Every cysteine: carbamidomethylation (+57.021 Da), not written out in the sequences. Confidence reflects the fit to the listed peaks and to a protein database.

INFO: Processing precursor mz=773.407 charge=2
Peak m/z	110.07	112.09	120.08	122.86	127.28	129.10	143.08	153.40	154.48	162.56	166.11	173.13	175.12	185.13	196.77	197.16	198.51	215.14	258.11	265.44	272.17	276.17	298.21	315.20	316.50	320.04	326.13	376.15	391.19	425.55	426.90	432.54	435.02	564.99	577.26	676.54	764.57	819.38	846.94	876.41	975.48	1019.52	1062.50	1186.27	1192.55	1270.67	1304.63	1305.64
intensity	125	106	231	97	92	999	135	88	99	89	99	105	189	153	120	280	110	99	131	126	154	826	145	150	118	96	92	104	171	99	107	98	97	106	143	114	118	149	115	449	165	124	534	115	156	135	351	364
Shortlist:
1. KILESVGIEADDTR 0.99
Modifications: none; Explained intensity: 39%
Fragment matches:
175.12  y1 +R
276.17  y2 +T
391.19  y3 +D
577.26  y5 +AD
819.38  y7 +IE
876.41  y8 +G
975.48  y9 +V
1062.50  y10 +S
1304.63  y12 +LE
112.09  Imm-R-17
1305.64  y12 13C

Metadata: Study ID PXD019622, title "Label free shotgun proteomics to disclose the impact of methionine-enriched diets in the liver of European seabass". The sample analysed here came from Dicentrarchus labrax. The sample: material: liver; time: 85 days of feeding. Digested with trypsin. Instrument of acquisition: Q Exactive.